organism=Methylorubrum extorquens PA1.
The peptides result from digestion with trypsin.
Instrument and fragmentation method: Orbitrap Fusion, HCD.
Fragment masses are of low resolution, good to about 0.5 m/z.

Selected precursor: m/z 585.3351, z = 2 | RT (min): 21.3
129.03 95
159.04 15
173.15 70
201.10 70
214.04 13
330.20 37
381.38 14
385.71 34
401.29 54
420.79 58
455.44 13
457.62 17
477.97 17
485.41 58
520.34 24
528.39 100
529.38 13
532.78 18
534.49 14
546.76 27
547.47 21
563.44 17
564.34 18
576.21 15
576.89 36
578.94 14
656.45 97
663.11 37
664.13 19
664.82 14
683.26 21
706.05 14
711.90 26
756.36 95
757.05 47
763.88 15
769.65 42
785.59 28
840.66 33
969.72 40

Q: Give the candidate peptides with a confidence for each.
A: TVEALKAANPR (prob. 99%)

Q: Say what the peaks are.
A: 173.15 is a2, 201.10 is b2, 330.20 is b3, 385.71 is y7^2+, 401.29 is b4, 420.79 is y8^2+, 485.41 is y9^2+, 528.39 is y5, 529.38 is y5 isotope, 576.21 is precursor-H2O^2+, 656.45 is y6, 769.65 is y7, 840.66 is y8, 969.72 is y9

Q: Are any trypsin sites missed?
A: Missed cleavages: 1; C-terminal to K6.

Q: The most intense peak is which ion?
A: The identity of the m/z 528.39 peak is y5: the last 5 residues (AANPR), charge 1+.